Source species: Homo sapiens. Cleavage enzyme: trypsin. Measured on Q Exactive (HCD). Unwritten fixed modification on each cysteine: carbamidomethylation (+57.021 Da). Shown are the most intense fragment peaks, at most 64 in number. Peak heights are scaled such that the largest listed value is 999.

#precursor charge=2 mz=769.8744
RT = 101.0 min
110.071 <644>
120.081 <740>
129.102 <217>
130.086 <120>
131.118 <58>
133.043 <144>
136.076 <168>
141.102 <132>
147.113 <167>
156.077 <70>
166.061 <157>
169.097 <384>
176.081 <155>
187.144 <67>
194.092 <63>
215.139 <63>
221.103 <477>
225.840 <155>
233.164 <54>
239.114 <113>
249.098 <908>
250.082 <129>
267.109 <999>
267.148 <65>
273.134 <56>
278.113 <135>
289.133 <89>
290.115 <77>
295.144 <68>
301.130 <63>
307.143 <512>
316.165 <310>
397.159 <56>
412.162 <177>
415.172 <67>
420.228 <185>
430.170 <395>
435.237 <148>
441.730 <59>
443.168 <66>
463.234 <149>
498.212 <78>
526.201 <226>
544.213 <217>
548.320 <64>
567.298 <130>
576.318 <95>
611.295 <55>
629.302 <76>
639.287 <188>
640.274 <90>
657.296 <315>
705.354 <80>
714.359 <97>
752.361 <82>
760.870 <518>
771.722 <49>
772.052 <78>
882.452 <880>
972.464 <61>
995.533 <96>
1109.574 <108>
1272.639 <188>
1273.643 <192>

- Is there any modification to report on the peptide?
  Negative.

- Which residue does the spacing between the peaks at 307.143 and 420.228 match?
  Gap of 113.085 observed, consistent with residue mass 113.084 for leucine or isoleucine (L/I).

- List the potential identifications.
  1. EHYNIPAFFLCK: 99%

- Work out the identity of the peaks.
  110.071,immonium H
120.081,immonium F
129.102,y_1-H2O
130.086,y_1-NH3
133.043,immonium C(cam)
136.076,immonium Y
141.102,internal PA-CO
147.113,y_1
169.097,internal PA
239.114,a_2
249.098,b_2-H2O
267.109,b_2
267.148,internal FF-CO
273.134,internal HY-CO
278.113,internal YN
289.133,y_2-H2O
290.115,y_2-NH3
295.144,internal FF
301.130,internal HY
307.143,y_2
316.165,internal PAF
412.162,b_3-H2O
415.172,internal HYN
420.228,y_3
430.170,b_3
441.730,y_7(2+)
463.234,internal PAFF
526.201,b_4-H2O
544.213,b_4
567.298,y_4
576.318,internal PAFFL
629.302,a_5
639.287,b_5-H2O
640.274,b_5-NH3
657.296,b_5
705.354,y_11(2+)
714.359,y_5
760.870,precursor-H2O(2+)
882.452,y_7
972.464,b_8
995.533,y_8
1109.574,y_9
1272.639,y_10
1273.643,y_10 isotope

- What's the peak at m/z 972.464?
  Assignment for m/z 972.464: b_8, i.e. the first 8 residues (EHYNIPAF), charge 1+.

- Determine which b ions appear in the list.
  b2, b3, b4, b5 and b8.

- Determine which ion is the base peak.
  Ion b_2 is the peak at m/z 267.109: the first 2 residues (EH), charge 1+.